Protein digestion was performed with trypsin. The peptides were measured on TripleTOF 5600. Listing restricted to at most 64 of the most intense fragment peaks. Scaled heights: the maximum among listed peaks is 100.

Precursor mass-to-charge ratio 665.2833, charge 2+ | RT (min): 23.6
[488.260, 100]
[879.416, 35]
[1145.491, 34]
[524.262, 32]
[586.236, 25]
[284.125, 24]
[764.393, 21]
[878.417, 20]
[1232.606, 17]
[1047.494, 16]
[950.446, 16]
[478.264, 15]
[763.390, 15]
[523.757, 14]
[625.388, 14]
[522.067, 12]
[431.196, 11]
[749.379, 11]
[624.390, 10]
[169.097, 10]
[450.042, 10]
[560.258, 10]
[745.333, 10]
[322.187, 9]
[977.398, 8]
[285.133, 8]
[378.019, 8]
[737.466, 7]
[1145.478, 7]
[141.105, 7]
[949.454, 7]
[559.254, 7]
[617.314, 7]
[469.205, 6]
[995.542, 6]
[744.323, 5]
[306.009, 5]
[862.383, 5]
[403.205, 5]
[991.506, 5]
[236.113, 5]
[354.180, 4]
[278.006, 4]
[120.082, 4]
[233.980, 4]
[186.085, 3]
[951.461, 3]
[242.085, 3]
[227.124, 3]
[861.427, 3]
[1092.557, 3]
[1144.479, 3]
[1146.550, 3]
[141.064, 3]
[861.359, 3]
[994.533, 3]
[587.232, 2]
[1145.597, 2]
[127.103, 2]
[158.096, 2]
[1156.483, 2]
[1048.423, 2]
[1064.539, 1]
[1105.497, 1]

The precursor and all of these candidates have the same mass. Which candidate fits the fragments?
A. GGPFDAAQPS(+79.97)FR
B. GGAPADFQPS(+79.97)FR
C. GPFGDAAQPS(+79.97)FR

GGAPADFQPS(+79.97)FR (B).

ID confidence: 99%
Peaks accounted for:
| m/z | ion |
|---|---|
| 120.082 | imm. F |
| 186.085 | b3 |
| 284.125 | int(PAD) |
| 322.187 | y2 |
| 354.180 | b5 |
| 469.205 | b6 |
| 488.260 | y4-H3PO4 |
| 523.757 | y9-H3PO4^2+ |
| 586.236 | y4 |
| 744.323 | b8 |
| 763.390 | y6-H3PO4 |
| 861.359 | y6 |
| 878.417 | y7-H3PO4 |
| 949.454 | y8-H3PO4 |
| 1144.479 | y9 |